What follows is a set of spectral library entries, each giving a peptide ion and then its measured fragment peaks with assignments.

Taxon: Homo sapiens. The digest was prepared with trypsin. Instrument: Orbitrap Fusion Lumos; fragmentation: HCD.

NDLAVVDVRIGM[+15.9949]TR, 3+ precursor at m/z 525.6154
133.043  6, 136.075  52, 141.102  7, 143.045  7, 143.118  16,
147.113  19, 157.060  6, 157.133  8, 158.092  8 [y1-NH3], 159.076  6,
159.091  10, 167.045  8, 167.082  5, 169.097  5, 171.112  14,
173.128  5, 175.086  5, 175.119  31 [y1], 178.259  100, 183.149  19,
184.071  20, 185.056  13, 185.128  11, 185.165  7, 186.123  6,
187.143  6, 191.118  9, 197.129  6, 199.180  14, 201.123  16,
202.082  34 [a2], 207.113  8, 211.144  9, 212.067  8 [b2-H2O], 213.050  6 [b2-NH3],
215.140  5, 219.112  5, 221.128  9, 226.118  5, 226.155  6,
227.174  5, 228.135  5, 229.118  5, 230.077  73 [b2], 233.165  9,
240.134  10, 244.165  12, 272.172  5, 276.168  5 [y2], 284.123  6,
294.181  9, 297.156  5 [y5++], 298.139  6, 306.161  6, 310.140  5,
315.166  5 [a3], 325.151  7 [b3-H2O], 326.134  11 [b3-NH3], 343.161  35 [b3], 359.240  10,
365.219  6, 392.743  45 [y7-CH4SO++], 414.198  8 [b4], 424.742  55 [y7++], 426.237  5,
450.757  5, 476.801  7, 488.282  11, 498.340  5, 499.791  11 [y9-CH4SO++],
529.304  5, 530.292  7, 531.791  16 [y9++], 549.324  22 [y10-CH4SO++], 554.254  6,
581.324  22 [y10++], 584.843  51 [y11-CH4SO++], 616.842  38 [y11++], 617.344  38 [y11++ iso1], 641.384  28 [y12-CH4SO++],
650.361  5, 651.346  20, 673.384  21 [y12++], 698.896  8, 712.041  5,
713.887  5, 714.381  6, 731.397  9 [y6-H2O], 735.891  5, 736.392  10,
741.460  10, 749.419  8, 764.431  10, 772.386  6, 808.412  5 [b8-H2O],
927.491  8, 934.487  5, 946.478  6 [y8-NH3], 951.600  7, 1112.606  9
Match probability: 0.99

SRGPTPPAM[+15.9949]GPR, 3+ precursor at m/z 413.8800
112.076  3, 112.087  6 [Imm-R-NH3], 113.071  4, 115.086  8, 116.070  4,
120.081  33, 126.091  3, 127.086  4, 129.066  5, 129.102  100,
130.086  16, 131.081  12, 136.075  18, 139.087  4, 141.066  4,
141.102  10, 143.118  3, 147.113  16, 155.081  6, 155.118  2,
157.133  3, 158.092  7 [y1-NH3], 159.076  10, 166.061  5, 167.093  2,
169.097  6, 169.133  6, 171.113  4, 173.092  4, 173.128  3,
175.119  33 [y1], 177.102  5, 181.108  3, 183.149  3, 185.092  3,
185.613  3, 186.124  5, 192.076  4, 195.078  2, 195.087  7,
195.113  4, 197.103  2, 197.128  3, 199.107  3, 204.621  2,
207.124  3, 209.093  2, 209.103  9, 212.103  3, 212.140  2,
222.123  3, 226.118  8, 226.155  5, 227.113  4 [b2-NH3], 227.132  3,
231.124  3, 235.119  5, 236.137  2, 239.113  3, 240.134  8,
244.140  4 [b2], 244.165  11, 251.150  3, 255.108  3, 255.145  3 [y2-NH3],
258.144  3, 266.172  4, 267.109  3, 271.151  3, 274.187  3,
285.133  2, 288.203  2, 289.656  2 [b6-H2O++], 298.661  2 [b6++], 301.161  6 [b3],
303.214  2, 329.193  5 [y3], 371.189  3 [y7++], 386.209  3, 386.240  3,
412.230  7 [y4-CH4SO], 425.141  4, 427.239  2, 455.236  14, 471.267  12 [a5],
476.227  4 [y4], 481.251  15 [b5-H2O], 483.266  7 [y5-CH4SO], 499.262  23 [b5], 511.287  2,
534.303  3, 547.265  4 [y5], 553.298  3, 563.301  2, 580.320  31 [y6-CH4SO],
617.362  4, 619.852  3, 644.318  13 [y6], 657.392  4, 677.370  4 [y7-CH4SO]
Match probability: 0.99

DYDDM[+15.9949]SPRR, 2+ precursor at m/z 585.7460
110.071  21, 112.087  14 [Imm-R-NH3], 113.071  3, 115.087  6, 116.071  4,
120.081  5, 129.066  3, 129.102  79, 130.086  8, 136.076  39 [Imm-Y],
139.087  3, 141.102  6, 143.082  3, 143.118  3, 147.113  9,
155.082  4, 157.108  4 [y1-H2O], 158.092  8 [y1-NH3], 169.097  6, 171.076  6,
171.113  4, 173.128  2, 175.119  69 [y1], 178.260  40, 183.113  3,
185.165  4, 186.124  6, 191.082  3, 195.088  3, 195.113  3,
199.072  4, 200.140  3, 204.134  4, 212.139  4, 214.640  7,
226.119  5, 226.155  3, 230.150  4, 231.061  3, 233.092  6,
240.134  7, 243.145  3, 244.166  4, 249.642  2 [y4-NH3++], 251.103  100 [a2],
254.161  5, 255.145  7, 258.157  3 [y4++], 272.172  4, 279.098  18 [b2],
287.134  3, 290.669  2, 299.675  36 [y5-CH4SO++], 331.674  15 [y5++], 357.188  25 [y6-CH4SO++],
359.205  3, 389.188  8 [y6++], 390.210  3, 394.124  9 [b3], 394.219  3,
411.246  13 [y3-NH3], 414.701  7, 428.273  7 [y3], 442.242  4, 487.226  3,
496.233  33 [y8-CH4SO++], 498.279  12 [y4-NH3], 509.150  4 [b4], 515.304  3 [y4], 518.241  3,
528.232  9 [y8++], 528.734  9 [y8++ iso1], 538.742  3, 539.256  17, 544.744  3,
545.236  6, 547.284  3, 553.699  3, 553.747  50 [p-CH4SO++], 554.248  62 [p-CH4SO++ iso1],
556.284  3, 557.267  3, 568.284  3, 569.268  8, 577.239  3,
581.316  8, 598.341  4 [y5-CH4SO], 644.335  6 [y5-H2O], 646.317  3, 696.342  7,
713.369  4 [y6-CH4SO], 729.474  3, 760.344  3 [y6-NH3], 768.363  4, 811.369  13,
828.396  3 [y7-CH4SO], 829.393  3, 875.365  4 [y7-NH3], 932.372  4 [b8-CH4SO], 950.385  5
Match probability: 0.99

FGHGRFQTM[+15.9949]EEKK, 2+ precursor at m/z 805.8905
147.113  59 [y1], 175.119  6, 177.102  7 [a2], 178.061  6, 178.264  12,
185.092  8, 186.124  8, 195.088  20, 205.097  6 [b2], 213.087  9,
222.124  12, 240.121  6, 240.134  100, 240.171  6, 241.082  8,
249.091  10, 257.197  26 [y2-H2O], 258.145  18, 258.181  12 [y2-NH3], 259.092  9,
275.208  81 [y2], 277.085  9, 298.166  7, 314.161  8 [a3], 324.146  20 [b3-H2O],
334.163  6, 342.130  8, 342.156  38 [b3], 369.177  7, 378.132  6 [int. TM[+15.9949]E],
386.241  24 [y3-H2O], 399.178  6 [b4], 404.251  20 [y3], 405.704  7, 437.703  7,
466.230  11 [b8++], 470.226  11, 498.742  11, 507.750  9, 515.283  9 [y4-H2O],
527.286  6 [a5], 530.742  7 [b9-H2O++], 533.293  11 [y4], 534.747  7, 535.250  10,
538.253  11 [b5-NH3], 539.749  7 [b9++], 555.279  29 [b5], 563.263  6, 572.271  14,
590.315  18, 598.797  6, 604.270  7 [b10++], 616.332  8 [y5-CH4SO], 636.794  12,
671.849  10, 674.351  33 [a6], 683.334  7, 685.324  9 [b6-NH3], 695.337  6 [y11-NH3++],
700.846  10, 702.348  15 [b6], 709.848  7, 710.349  10, 717.381  8 [y6-CH4SO],
730.876  9, 742.372  12, 745.391  45, 764.887  7, 765.381  10,
773.894  55 [p-CH4SO++], 797.390  8, 802.409  18 [a7], 830.408  28 [b7], 847.433  16,
887.431  6, 903.459  30 [a8], 913.443  20 [b8-H2O], 931.451  13 [b8], 970.472  8,
986.496  17, 996.466  6, 997.473  8, 1014.494  18 [b9-CH4SO], 1059.527  10,
1099.521  6, 1115.541  43, 1126.513  9, 1143.536  47 [b10-CH4SO], 1188.601  10,
1205.626  10 [y10-CH4SO], 1207.538  10 [b10], 1244.585  56, 1254.582  6, 1272.580  51 [b11-CH4SO],
1289.605  14, 1308.586  6 [a11], 1336.581  8 [b11], 1337.582  10 [b11 iso1], 1400.682  13 [b12-CH4SO]
Match probability: 0.99